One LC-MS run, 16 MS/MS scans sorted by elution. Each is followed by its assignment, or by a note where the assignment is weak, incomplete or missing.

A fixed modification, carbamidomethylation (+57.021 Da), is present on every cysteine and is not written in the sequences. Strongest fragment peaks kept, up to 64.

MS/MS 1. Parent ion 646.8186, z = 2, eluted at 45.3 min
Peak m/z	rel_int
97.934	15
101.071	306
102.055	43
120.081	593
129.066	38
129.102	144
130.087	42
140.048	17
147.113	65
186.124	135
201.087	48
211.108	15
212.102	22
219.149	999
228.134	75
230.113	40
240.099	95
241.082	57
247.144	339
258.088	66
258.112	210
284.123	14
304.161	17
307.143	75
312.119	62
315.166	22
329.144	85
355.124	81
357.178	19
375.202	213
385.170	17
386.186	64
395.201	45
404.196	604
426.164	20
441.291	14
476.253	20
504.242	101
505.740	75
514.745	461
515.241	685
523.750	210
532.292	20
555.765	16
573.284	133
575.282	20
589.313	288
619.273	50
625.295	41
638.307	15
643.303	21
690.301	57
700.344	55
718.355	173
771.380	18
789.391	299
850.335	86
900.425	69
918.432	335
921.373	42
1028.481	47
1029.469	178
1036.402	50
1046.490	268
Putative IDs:
1) FVQEAEGKPCK [99%]
Interpreted peaks: 101.071 imm(Q), 102.055 imm(E), 120.081 imm(F), 129.102 y1-H2O, 130.087 y1-NH3, 147.113 y1, 186.124 int. GK, 201.087 int. EA, 219.149 a2, 228.134 int. VQ, 247.144 b2, 258.088 int. PC, 307.143 y2, 315.166 int. EGK, 329.144 int. QEA, 357.178 int. VQE, 375.202 b3, 386.186 y3-H2O, 395.201 y7++, 404.196 y3, 476.253 a4, 504.242 b4, 514.745 y9-H2O++, 515.241 y9-NH3++, 523.750 y9++, 532.292 y4, 573.284 y10++, 575.282 b5, 589.313 y5, 638.307 parent-NH3++, 700.344 y6-H2O, 718.355 y6, 771.380 y7-H2O, 789.391 y7, 900.425 y8-H2O, 918.432 y8, 1028.481 y9-H2O, 1029.469 y9-NH3, 1046.490 y9

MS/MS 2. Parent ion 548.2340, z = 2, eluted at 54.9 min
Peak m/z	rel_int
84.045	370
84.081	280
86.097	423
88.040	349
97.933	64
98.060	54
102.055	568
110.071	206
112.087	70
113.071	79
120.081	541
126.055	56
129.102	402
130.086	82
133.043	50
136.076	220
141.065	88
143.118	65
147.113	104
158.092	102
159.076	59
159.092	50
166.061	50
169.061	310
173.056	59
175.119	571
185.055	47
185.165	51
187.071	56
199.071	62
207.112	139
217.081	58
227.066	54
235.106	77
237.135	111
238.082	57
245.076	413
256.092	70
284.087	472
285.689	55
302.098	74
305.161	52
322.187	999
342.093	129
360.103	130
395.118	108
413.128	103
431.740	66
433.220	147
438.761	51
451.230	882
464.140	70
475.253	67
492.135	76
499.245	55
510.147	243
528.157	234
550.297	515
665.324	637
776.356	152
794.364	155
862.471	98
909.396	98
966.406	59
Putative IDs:
1) EGDEDVEFR [99%]
Interpreted peaks: 84.045 imm(E-H2O), 88.040 imm(D), 102.055 a1, 112.087 imm(R-NH3), 120.081 imm(F), 158.092 y1-NH3, 159.076 a2, 169.061 b2-H2O, 173.056 int. GD, 175.119 y1, 187.071 b2, 217.081 int. DE-CO, 227.066 int. DE-H2O, 245.076 int. DE, 284.087 b3-H2O, 302.098 b3, 305.161 y2-NH3, 322.187 y2, 342.093 int. DED-H2O, 360.103 int. DED, 413.128 b4-H2O, 433.220 y3-H2O, 451.230 y3, 528.157 b5-H2O, 550.297 y4, 665.324 y5, 776.356 y6-H2O, 794.364 y6, 909.396 y7, 966.406 y8

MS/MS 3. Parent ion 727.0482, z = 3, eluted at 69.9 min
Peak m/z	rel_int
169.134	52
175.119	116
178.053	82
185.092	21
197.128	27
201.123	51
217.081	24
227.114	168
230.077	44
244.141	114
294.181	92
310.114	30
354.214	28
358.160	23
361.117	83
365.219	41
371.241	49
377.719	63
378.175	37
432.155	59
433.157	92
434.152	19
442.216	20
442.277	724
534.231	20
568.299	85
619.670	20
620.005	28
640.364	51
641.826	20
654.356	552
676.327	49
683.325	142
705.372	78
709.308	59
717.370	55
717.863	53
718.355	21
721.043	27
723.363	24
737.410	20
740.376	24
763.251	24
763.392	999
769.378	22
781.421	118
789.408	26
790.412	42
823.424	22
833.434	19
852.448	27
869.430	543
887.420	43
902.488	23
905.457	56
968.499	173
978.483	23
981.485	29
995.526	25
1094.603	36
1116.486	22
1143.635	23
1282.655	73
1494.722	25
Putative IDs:
1) SRPGSLRPIVSEMDPDAPVR [90%]
Interpreted peaks: 169.134 int. PV-CO, 175.119 y1, 197.128 int. PV, 201.123 int. SL, 217.081 int. SE, 227.114 b2-NH3, 244.141 b2, 354.214 y3-NH3, 371.241 y3, 377.719 b7++, 442.277 y4, 640.364 b12++, 654.356 y6, 721.043 parent-H2O+++, 737.410 b7-NH3, 763.392 b14++, 769.378 y7, 869.430 b16++, 968.499 y18++

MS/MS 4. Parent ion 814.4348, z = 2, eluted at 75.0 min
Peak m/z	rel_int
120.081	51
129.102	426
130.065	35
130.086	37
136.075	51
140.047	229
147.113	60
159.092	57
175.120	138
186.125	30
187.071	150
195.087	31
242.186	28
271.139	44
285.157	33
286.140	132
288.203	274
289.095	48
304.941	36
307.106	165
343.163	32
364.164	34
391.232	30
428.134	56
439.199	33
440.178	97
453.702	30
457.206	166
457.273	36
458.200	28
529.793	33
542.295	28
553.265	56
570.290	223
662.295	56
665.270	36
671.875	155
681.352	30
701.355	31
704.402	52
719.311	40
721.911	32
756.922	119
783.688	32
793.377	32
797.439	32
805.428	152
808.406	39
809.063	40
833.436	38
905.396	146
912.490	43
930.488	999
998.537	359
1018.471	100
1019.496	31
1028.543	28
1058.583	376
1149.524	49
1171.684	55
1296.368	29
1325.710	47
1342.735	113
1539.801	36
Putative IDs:
1) DAVGNIKPESLSEIR [99%]
Interpreted peaks: 175.120 y1, 187.071 b2, 242.186 int. IK, 271.139 int. VGN, 285.157 int. GNI, 286.140 b3, 288.203 y2, 343.163 b4, 439.199 b5-H2O, 440.178 b5-NH3, 457.206 b5, 529.793 y9++, 542.295 a6, 553.265 b6-NH3, 570.290 b6, 671.875 y12++, 681.352 b7-NH3, 704.402 y6, 756.922 y14++, 805.428 parent-H2O++, 833.436 y7, 912.490 y8-H2O, 930.488 y8, 1058.583 y9, 1171.684 y10, 1325.710 y12-NH3, 1342.735 y12

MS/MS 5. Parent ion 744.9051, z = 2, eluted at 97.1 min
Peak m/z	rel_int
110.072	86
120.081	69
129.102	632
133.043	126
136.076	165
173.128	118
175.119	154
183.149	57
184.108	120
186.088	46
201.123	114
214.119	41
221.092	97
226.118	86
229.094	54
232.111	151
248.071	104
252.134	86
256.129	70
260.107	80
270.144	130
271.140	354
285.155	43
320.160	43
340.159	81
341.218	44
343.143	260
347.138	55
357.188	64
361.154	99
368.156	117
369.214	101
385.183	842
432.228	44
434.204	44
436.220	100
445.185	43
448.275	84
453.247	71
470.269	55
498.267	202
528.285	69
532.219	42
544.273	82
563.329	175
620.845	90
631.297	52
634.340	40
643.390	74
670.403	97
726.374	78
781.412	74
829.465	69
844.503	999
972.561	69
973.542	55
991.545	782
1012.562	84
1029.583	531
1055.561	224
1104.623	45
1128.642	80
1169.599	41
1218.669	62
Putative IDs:
1) ISCVGQPAIGAFLR [99%]
Interpreted peaks: 120.081 imm(F), 133.043 imm(C(cam)), 173.128 a2, 175.119 y1, 201.123 b2, 285.155 int. VGQ, 343.143 b3-H2O, 347.138 int. SCV, 361.154 b3, 445.185 int. CVGQ, 563.329 y5, 844.503 y8, 972.561 y9, 1012.562 y10-NH3, 1029.583 y10, 1128.642 y11

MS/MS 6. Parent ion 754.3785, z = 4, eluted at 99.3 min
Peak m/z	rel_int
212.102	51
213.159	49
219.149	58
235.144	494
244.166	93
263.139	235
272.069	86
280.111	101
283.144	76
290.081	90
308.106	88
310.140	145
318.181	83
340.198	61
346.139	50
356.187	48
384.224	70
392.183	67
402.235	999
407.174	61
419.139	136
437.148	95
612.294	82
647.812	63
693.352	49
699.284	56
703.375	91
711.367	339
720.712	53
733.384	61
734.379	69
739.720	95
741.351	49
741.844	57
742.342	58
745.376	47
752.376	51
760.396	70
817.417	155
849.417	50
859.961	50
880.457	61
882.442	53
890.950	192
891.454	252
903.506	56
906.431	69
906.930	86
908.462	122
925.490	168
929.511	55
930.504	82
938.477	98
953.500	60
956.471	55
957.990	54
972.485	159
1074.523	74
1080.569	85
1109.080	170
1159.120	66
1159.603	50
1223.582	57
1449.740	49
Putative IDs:
1) YVECFVGPNVMAVHTMLINKPPDPGTK [90%]
Interpreted peaks: 212.102 int. PN, 235.144 a2, 263.139 b2, 272.069 int. EC-H2O, 280.111 int. CF-CO, 290.081 int. EC, 308.106 int. CF, 310.140 int. PPD, 340.198 int. NKP, 356.187 y7++, 384.224 y4-H2O, 392.183 b3, 402.235 y4, 407.174 int. CFV, 419.139 int. ECF-H2O, 437.148 int. ECF, 693.352 y7-H2O, 699.284 b5, 711.367 y7, 720.712 y20+++, 739.720 y21+++, 859.961 y16++, 925.490 y17++, 953.500 y9, 1080.569 y20++, 1109.080 y21++

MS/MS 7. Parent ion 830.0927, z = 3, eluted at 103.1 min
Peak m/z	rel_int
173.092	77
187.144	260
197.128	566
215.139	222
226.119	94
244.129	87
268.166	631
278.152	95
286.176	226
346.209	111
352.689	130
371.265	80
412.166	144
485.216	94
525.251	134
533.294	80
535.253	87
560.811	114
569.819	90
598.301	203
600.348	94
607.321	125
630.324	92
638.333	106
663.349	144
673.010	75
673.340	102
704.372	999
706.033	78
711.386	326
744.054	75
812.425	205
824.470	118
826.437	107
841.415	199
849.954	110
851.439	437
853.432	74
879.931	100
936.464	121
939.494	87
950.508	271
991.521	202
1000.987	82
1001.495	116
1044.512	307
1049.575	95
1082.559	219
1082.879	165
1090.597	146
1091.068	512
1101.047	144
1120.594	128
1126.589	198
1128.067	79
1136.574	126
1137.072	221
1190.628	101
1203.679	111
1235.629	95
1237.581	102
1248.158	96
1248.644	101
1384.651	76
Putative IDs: none found

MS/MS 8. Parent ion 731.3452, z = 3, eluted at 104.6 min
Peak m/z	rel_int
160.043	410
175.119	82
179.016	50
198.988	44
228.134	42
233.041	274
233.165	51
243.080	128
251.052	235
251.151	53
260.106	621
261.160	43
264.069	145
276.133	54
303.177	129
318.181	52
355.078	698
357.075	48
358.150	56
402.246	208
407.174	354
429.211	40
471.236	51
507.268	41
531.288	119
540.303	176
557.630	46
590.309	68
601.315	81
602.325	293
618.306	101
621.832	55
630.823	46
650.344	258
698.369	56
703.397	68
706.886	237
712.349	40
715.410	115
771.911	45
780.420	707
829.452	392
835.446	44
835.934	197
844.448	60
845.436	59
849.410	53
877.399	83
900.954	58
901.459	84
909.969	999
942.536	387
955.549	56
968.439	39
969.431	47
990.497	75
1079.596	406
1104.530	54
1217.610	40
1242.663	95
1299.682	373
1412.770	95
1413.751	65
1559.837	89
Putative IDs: no reliable match

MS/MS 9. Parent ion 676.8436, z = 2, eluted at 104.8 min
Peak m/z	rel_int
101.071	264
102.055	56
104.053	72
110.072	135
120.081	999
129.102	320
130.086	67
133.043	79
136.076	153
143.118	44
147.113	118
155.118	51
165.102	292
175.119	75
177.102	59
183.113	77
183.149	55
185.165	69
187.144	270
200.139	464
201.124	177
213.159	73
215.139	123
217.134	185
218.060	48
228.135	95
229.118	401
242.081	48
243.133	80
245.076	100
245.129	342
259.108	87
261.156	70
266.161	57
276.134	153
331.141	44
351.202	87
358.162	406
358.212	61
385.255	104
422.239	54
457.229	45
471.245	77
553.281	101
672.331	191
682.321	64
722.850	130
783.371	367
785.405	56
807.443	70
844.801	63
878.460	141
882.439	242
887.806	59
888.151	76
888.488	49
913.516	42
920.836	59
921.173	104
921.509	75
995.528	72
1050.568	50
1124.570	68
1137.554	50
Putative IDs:
1) LDELVTEMAGFK [99%]
Interpreted peaks: 102.055 imm(E), 104.053 imm(M), 120.081 imm(F), 129.102 y1-H2O, 130.086 y1-NH3, 147.113 y1, 201.124 a2, 229.118 b2, 276.134 int. AGF, 351.202 y3, 358.162 b3, 422.239 y4, 457.229 int. DELV, 471.245 b4, 553.281 y5, 682.321 y6, 783.371 y7, 882.439 y8, 995.528 y9, 1124.570 y10

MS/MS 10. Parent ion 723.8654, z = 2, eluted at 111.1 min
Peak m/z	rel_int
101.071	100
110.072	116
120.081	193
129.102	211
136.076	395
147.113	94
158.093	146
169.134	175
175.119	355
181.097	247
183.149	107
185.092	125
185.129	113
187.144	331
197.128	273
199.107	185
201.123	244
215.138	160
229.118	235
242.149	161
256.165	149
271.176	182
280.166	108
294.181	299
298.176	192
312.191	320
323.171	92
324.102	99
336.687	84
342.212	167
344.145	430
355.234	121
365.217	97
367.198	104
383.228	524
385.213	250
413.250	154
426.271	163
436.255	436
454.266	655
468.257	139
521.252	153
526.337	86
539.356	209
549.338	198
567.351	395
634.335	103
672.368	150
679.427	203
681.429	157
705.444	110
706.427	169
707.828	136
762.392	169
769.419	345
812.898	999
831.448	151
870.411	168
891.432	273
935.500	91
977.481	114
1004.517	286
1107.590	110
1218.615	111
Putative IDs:
1) VEDVLEQLTNMR [99%]
Interpreted peaks: 101.071 imm(Q), 158.093 y1-NH3, 175.119 y1, 201.123 a2, 229.118 b2, 344.145 b3, 521.252 y4, 634.335 y5, 762.392 y6, 891.432 y7, 1004.517 y8, 1218.615 y10

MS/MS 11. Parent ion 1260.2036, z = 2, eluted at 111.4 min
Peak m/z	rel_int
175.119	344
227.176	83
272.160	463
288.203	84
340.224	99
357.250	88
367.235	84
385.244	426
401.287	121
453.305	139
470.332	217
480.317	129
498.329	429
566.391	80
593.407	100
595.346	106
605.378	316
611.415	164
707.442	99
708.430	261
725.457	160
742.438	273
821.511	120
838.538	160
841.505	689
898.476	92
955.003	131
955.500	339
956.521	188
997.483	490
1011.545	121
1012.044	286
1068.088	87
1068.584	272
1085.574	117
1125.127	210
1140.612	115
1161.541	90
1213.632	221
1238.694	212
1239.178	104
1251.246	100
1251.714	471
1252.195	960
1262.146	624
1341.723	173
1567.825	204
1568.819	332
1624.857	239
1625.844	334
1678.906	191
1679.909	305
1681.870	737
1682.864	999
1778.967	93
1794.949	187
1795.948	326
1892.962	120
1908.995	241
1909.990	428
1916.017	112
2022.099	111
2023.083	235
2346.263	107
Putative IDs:
1) TGILLLNLGGPEKQEDVHGFLLR [99%]
Interpreted peaks: 175.119 y1, 227.176 int. IL, 272.160 b3, 288.203 y2, 357.250 a4, 367.235 b4-H2O, 385.244 b4, 401.287 y3, 470.332 a5, 480.317 b5-H2O, 498.329 b5, 593.407 b6-H2O, 605.378 y5, 611.415 b6, 707.442 b7-H2O, 708.430 b7-NH3, 725.457 b7, 742.438 y6, 821.511 b8-NH3, 838.538 b8, 841.505 y7, 955.003 y17++, 1011.545 y18++, 1012.044 y18++ isotope, 1068.088 y19++, 1085.574 y9, 1213.632 y10, 1341.723 y11, 1567.825 y13, 1568.819 y13 isotope, 1624.857 y14, 1678.906 b16, 1679.909 b16 isotope, 1681.870 y15, 1682.864 y15 isotope, 1794.949 y16, 1795.948 y16 isotope, 1908.995 y17, 1909.990 y17 isotope, 2022.099 y18

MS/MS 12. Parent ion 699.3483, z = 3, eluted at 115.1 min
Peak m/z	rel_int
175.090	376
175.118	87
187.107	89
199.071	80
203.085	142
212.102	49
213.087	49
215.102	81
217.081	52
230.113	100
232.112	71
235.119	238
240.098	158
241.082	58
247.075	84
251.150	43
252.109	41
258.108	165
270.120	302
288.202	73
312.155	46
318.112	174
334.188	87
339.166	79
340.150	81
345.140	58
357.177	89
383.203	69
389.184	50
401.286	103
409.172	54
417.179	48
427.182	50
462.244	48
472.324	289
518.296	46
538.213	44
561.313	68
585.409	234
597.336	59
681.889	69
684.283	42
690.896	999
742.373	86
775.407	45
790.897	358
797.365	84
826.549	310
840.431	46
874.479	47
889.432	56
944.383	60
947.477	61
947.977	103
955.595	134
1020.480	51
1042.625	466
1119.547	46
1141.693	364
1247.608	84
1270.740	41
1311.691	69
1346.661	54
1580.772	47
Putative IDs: no confident match

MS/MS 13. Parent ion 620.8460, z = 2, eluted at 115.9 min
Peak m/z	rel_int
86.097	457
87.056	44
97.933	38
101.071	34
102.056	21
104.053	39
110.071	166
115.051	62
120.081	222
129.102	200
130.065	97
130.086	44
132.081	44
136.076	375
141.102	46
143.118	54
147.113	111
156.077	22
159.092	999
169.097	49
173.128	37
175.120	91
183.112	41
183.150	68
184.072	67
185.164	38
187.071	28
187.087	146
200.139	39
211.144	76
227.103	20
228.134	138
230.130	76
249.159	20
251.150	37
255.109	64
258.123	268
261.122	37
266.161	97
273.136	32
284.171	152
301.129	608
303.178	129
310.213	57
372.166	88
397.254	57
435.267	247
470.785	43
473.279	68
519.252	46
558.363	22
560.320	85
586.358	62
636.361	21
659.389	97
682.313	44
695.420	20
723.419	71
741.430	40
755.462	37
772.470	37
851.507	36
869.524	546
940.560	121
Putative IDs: none found

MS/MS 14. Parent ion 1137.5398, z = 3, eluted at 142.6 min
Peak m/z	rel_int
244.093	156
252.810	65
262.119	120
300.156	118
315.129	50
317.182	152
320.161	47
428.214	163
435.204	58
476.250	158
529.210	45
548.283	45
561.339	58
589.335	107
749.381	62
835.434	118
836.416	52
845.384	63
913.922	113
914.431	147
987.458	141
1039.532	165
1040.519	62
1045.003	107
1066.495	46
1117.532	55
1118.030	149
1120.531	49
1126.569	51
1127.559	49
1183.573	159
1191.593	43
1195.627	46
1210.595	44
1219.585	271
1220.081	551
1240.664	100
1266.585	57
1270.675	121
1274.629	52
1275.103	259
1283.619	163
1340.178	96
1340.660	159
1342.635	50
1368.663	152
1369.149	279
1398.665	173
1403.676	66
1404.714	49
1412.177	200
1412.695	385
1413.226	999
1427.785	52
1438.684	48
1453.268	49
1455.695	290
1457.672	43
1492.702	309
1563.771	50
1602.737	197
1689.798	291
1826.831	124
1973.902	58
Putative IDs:
1) LADQCSGLQGFFIFHSFGGGTGSGFSSLLMER [99%]
Interpreted peaks: 244.093 int. DQ, 262.119 int. FGG, 300.156 b3, 315.129 int. ADQ, 428.214 b4, 435.204 y3, 548.283 y4, 835.434 y7, 845.384 b8, 913.922 y18++, 914.431 y18++ isotope, 987.458 y19++, 1039.532 y9, 1117.532 y21++, 1126.569 y10, 1183.573 y11, 1210.595 y23-H2O++, 1219.585 y23++, 1220.081 y23++ isotope, 1274.629 y24-H2O++, 1275.103 y24-NH3++, 1283.619 y24++, 1340.178 y25++, 1368.663 y26++, 1398.665 y14, 1403.676 y27-NH3++, 1412.177 y27++, 1438.684 y15-NH3, 1455.695 y15, 1602.737 y16, 1689.798 y17, 1826.831 y18, 1973.902 y19

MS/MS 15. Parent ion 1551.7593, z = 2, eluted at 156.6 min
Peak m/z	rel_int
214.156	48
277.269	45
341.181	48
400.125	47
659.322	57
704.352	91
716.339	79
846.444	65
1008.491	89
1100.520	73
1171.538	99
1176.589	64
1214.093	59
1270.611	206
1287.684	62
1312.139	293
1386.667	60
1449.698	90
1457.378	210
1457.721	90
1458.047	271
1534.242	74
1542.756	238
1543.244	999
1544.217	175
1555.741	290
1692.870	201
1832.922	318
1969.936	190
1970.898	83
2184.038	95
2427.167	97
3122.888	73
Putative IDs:
1) QFGFPVGSVTLADEVGLDVACHVAEDLEK [90%]
Interpreted peaks: 341.181 int. PVGS, 659.322 b6-NH3, 704.352 y6, 716.339 b7-NH3, 1100.520 y9, 1171.538 y10, 1176.589 y22-H2O++, 1214.093 y23++, 1270.611 y11, 1312.139 y25++, 1542.756 parent-H2O++, 1543.244 parent-NH3++, 1555.741 y14, 1832.922 b18, 1969.936 y18, 2184.038 y20, 2427.167 y23

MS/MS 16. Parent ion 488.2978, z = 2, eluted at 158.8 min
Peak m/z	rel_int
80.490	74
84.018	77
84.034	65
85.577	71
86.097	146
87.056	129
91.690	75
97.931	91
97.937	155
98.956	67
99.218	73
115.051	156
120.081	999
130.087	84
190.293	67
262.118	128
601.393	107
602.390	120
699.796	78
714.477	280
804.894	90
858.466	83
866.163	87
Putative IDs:
1) NFRALKAR [60%]
2) none of these [40%]
Interpreted peaks: 86.097 imm(L/I), 87.056 a1, 120.081 imm(F), 262.118 b2, 714.477 y6

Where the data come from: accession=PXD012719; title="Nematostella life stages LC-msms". The sample derives from Nematostella vectensis. Proteolysis was carried out with trypsin. Recorded with HCD fragmentation (instrument: Q Exactive).